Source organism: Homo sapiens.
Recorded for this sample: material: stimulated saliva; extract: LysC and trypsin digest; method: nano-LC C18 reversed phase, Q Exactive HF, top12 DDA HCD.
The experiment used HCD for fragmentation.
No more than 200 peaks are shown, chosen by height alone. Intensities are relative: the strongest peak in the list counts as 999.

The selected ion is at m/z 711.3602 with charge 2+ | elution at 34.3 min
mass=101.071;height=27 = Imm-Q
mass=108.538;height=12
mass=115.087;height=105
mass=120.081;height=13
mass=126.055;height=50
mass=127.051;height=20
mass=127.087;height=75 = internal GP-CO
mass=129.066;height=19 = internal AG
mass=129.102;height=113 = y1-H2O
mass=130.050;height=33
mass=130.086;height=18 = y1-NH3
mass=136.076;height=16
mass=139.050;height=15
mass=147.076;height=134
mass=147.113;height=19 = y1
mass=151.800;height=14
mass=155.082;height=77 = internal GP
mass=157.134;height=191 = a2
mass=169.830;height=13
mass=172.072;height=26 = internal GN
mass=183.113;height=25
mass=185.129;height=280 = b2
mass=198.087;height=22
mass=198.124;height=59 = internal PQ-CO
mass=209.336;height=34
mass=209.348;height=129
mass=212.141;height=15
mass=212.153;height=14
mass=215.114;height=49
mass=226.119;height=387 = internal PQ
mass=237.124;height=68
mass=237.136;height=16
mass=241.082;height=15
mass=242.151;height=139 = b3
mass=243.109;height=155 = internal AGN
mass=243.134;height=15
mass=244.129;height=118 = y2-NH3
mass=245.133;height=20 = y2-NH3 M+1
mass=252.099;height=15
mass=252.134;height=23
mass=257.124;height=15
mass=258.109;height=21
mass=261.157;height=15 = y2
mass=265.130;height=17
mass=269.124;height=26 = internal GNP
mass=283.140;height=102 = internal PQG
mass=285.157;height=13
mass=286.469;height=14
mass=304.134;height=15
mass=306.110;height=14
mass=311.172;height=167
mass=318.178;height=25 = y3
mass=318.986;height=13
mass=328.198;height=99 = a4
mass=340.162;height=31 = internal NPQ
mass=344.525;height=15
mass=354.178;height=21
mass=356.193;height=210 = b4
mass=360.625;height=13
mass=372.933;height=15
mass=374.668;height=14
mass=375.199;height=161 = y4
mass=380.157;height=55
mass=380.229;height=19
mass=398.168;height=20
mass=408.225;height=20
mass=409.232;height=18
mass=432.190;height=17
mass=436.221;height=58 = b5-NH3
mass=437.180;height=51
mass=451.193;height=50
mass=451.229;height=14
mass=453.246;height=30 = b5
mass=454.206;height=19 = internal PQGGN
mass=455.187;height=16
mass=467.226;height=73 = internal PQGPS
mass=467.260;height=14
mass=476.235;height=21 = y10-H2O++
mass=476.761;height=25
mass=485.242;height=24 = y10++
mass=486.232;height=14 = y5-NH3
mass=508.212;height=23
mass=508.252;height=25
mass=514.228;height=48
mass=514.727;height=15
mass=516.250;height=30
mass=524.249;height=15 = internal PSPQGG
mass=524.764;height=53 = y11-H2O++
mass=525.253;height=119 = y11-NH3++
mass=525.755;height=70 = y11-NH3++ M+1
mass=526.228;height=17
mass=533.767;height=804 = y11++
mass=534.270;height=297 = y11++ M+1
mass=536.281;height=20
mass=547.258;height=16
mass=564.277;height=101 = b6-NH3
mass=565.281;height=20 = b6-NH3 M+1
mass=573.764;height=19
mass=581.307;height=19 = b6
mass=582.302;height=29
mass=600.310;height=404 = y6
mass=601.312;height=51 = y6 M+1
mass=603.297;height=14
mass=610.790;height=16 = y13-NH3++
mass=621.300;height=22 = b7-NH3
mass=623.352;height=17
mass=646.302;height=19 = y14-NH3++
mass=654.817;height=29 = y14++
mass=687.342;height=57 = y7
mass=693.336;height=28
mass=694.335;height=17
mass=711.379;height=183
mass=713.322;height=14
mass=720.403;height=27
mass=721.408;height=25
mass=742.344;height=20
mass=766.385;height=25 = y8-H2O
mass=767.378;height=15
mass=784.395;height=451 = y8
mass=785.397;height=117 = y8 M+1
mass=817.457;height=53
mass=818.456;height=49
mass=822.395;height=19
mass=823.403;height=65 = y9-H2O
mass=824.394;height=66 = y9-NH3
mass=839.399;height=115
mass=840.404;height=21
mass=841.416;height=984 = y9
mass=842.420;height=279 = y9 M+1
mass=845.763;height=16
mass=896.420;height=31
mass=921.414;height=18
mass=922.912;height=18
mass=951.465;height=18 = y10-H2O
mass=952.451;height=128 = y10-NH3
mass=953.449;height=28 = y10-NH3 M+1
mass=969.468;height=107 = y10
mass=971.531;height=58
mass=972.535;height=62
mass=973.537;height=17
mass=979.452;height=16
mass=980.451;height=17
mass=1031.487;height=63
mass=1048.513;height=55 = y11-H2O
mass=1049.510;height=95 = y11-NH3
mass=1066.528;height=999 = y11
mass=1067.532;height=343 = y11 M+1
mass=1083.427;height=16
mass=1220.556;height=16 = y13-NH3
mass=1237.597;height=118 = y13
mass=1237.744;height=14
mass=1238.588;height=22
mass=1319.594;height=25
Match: IAGNPQGPSPQGGNK (confidence 99%)
PTMs: none
Formula: C59H96N20O21
Matched intensity: 75%
Bonds covered: 13 of 14
Protein: Basic salivary proline-rich protein 1 (PRB1, P04280)
Position in protein: 32-46
Organism: Homo sapiens